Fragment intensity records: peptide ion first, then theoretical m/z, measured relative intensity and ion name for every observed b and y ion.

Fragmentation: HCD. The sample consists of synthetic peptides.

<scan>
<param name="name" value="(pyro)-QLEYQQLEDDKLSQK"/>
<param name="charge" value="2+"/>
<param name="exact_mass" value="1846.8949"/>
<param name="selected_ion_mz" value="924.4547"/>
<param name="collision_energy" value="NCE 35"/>
<mz_values>147.11 225.12 275.17 354.17 362.20 417.22 475.29 517.23 538.29 603.38 645.29 666.34 718.41 747.88 773.35 833.44 886.43 962.48 1075.56 1203.62 1331.68 1486.71 1494.74</mz_values>
<intensity_values>23.0 49.0 12.0 100.0 62.0 1.0 33.0 35.0 2.0 35.0 14.0 2.0 22.0 4.0 14.0 22.0 5.0 34.0 34.0 14.0 5.0 2.0 3.0</intensity_values>
<assignment>"y1" "b2" "y2" "b3" "y3" "y7^2" "y4" "b4" "y9^2" "y5" "b5" "y11^2" "y6" "y12^2" "b6" "y7" "b7" "y8" "y9" "y10" "y11" "b12" "y12"</assignment>
</scan>

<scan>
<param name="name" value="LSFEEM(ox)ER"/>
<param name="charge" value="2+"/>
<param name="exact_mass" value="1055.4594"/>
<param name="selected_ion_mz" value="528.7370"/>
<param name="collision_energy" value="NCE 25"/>
<mz_values>175.12 201.12 304.16 348.19 355.14 428.68 451.20 472.19 477.23 580.24 709.28 856.35 943.38</mz_values>
<intensity_values>4.0 49.0 4.0 2.0 2.0 100.0 11.0 16.0 5.0 44.0 58.0 90.0 62.0</intensity_values>
<assignment>"y1" "b2" "y2" "b3" "y5^2" "y6^2" "y3" "y7^2" "b4" "y4" "y5" "y6" "y7"</assignment>
</scan>

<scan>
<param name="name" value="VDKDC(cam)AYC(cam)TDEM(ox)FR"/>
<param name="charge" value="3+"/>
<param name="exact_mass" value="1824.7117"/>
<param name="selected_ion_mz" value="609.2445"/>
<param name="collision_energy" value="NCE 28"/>
<mz_values>175.12 215.10 309.63 322.19 345.15 407.67 426.68 458.22 469.22 487.69 569.22 598.27 618.26 689.29 713.29 806.32 814.34 852.36 863.83 974.37 1012.39 1137.43</mz_values>
<intensity_values>11.0 12.0 4.0 10.0 11.0 5.0 4.0 5.0 19.0 17.0 9.0 43.0 15.0 77.0 66.0 19.0 100.0 41.0 25.0 63.0 4.0 3.0</intensity_values>
<assignment>"y1" "b2" "b5^2" "y2" "b6^2" "y6^2" "b7^2" "b4" "y3" "y7^2" "y8^2" "y4" "b5" "b6" "y5" "y12^2" "y6" "b7" "y13^2" "y7" "b8" "y8"</assignment>
</scan>

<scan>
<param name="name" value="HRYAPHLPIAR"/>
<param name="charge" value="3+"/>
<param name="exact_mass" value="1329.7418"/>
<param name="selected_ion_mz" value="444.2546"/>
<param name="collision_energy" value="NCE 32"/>
<mz_values>175.12 228.65 246.16 264.64 294.17 313.16 359.24 381.69 438.24 456.29 457.23 528.27 569.38 625.32 706.44 762.38</mz_values>
<intensity_values>20.0 10.0 5.0 7.0 3.0 20.0 4.0 37.0 3.0 100.0 2.0 21.0 14.0 7.0 3.0 10.0</intensity_values>
<assignment>"y1" "y4^2" "y2" "b4^2" "b2" "b5^2" "y3" "b6^2" "b7^2" "y4" "b3" "b4" "y5" "b5" "y6" "b6"</assignment>
</scan>

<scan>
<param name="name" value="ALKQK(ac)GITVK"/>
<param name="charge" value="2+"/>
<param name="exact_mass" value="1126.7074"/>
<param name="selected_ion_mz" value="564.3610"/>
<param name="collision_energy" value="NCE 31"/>
<mz_values>147.11 185.13 246.18 313.22 347.23 441.28 441.77 460.31 472.30 517.33 528.84 611.39 668.41 687.44 781.49 815.50 882.54 943.59 981.61</mz_values>
<intensity_values>29.0 11.0 13.0 6.0 20.0 11.0 2.0 2.0 100.0 26.0 27.0 9.0 6.0 30.0 8.0 50.0 9.0 45.0 8.0</intensity_values>
<assignment>"y1" "b2" "y2" "b3" "y3" "b4" "b8^2" "y4" "y8^2" "y5" "y9^2" "b5" "b6" "y6" "b7" "y7" "b8" "y8" "b9"</assignment>
</scan>

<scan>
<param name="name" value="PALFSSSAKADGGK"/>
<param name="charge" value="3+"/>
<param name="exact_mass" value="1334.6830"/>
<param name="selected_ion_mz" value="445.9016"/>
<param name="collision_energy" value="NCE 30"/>
<mz_values>147.11 169.10 204.13 261.16 282.18 288.16 323.68 367.20 376.18 410.71 447.22 454.23 527.76 575.31 584.30 619.82 646.35 733.38 820.42 907.45 1054.52</mz_values>
<intensity_values>30.0 84.0 5.0 55.0 22.0 4.0 4.0 9.0 21.0 22.0 46.0 48.0 100.0 30.0 50.0 54.0 16.0 28.0 32.0 65.0 18.0</intensity_values>
<assignment>"y1" "b2" "y2" "y3" "b3" "y6^2" "y7^2" "y8^2" "y4" "y9^2" "y5" "y10^2" "y11^2" "y6" "y12^2" "y13^2" "y7" "y8" "y9" "y10" "y11"</assignment>
</scan>

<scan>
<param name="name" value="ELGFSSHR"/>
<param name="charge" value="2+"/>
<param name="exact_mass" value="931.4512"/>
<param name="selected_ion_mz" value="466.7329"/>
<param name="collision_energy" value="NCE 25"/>
<mz_values>175.12 243.13 243.62 300.16 312.18 317.16 345.67 399.21 402.21 486.24 633.31 690.33 758.35 803.42</mz_values>
<intensity_values>10.0 16.0 2.0 4.0 9.0 7.0 31.0 21.0 18.0 61.0 14.0 100.0 2.0 3.0</intensity_values>
<assignment>"y1" "b2" "y4^2" "b3" "y2" "y5^2" "y6^2" "y3" "y7^2" "y4" "y5" "y6" "b7" "y7"</assignment>
</scan>

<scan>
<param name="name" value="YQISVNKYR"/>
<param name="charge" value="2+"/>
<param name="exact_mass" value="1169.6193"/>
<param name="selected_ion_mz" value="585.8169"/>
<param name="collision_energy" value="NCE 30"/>
<mz_values>175.12 292.13 338.18 340.20 383.71 405.21 440.26 466.28 492.25 504.29 580.32 679.39 766.42 879.50 1007.56</mz_values>
<intensity_values>9.0 100.0 5.0 2.0 5.0 7.0 21.0 4.0 2.0 15.0 17.0 14.0 80.0 97.0 5.0</intensity_values>
<assignment>"y1" "b2" "y2" "y5^2" "y6^2" "b3" "y7^2" "y3" "b4" "y8^2" "y4" "y5" "y6" "y7" "y8"</assignment>
</scan>

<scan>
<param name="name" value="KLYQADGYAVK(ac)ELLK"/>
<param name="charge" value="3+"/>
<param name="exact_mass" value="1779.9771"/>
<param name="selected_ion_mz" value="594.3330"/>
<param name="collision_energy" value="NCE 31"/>
<mz_values>147.11 187.14 242.19 260.20 267.16 336.72 360.19 373.28 386.25 388.70 405.25 421.77 502.32 533.31 604.35 640.34 672.43 719.37 771.50 776.39 842.53 939.46 1005.60 1010.49 1062.62 1109.56 1177.65</mz_values>
<intensity_values>21.0 3.0 7.0 16.0 2.0 7.0 2.0 13.0 21.0 2.0 6.0 7.0 24.0 8.0 9.0 2.0 100.0 13.0 73.0 52.0 65.0 32.0 3.0 25.0 4.0 7.0 1.0</intensity_values>
<assignment>"y1" "y3^2" "b2" "y2" "b4^2" "y5^2" "b6^2" "y3" "y6^2" "b7^2" "b3" "y7^2" "y4" "b4" "b5" "b11^2" "y5" "b6" "y6" "b7" "y7" "b8" "y8" "b9" "y9" "b10" "y10"</assignment>
</scan>

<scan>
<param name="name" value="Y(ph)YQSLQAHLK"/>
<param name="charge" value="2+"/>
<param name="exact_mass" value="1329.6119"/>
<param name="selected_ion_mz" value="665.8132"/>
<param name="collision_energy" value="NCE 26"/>
<mz_values>147.11 260.20 397.26 407.10 462.77 468.29 535.16 544.30 596.35 622.19 709.44 796.47 924.53 1071.43 1184.51</mz_values>
<intensity_values>28.0 9.0 9.0 32.0 30.0 30.0 27.0 22.0 49.0 15.0 22.0 100.0 46.0 19.0 9.0</intensity_values>
<assignment>"y1" "y2" "y3" "b2" "y8^2" "y4" "b3" "y9^2" "y5" "b4" "y6" "y7" "y8" "b8" "b9"</assignment>
</scan>

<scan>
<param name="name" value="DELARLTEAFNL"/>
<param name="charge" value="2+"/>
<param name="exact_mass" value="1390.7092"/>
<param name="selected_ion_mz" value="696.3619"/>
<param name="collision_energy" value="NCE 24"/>
<mz_values>132.10 245.08 246.14 358.16 393.21 400.22 429.20 464.25 464.74 500.26 573.79 585.30 593.29 630.81 694.34 698.38 799.43 807.42 928.47 963.53 999.51 1034.56 1146.58 1260.62</mz_values>
<intensity_values>9.0 26.0 100.0 12.0 26.0 1.0 4.0 11.0 11.0 45.0 27.0 10.0 7.0 27.0 3.0 15.0 25.0 3.0 43.0 5.0 83.0 6.0 94.0 13.0</intensity_values>
<assignment>"y1" "b2" "y2" "b3" "y3" "b7^2" "b4" "y4" "b8^2" "b9^2" "b10^2" "b5" "y5" "b11^2" "y6" "b6" "b7" "y7" "b8" "y8" "b9" "y9" "b10" "b11"</assignment>
</scan>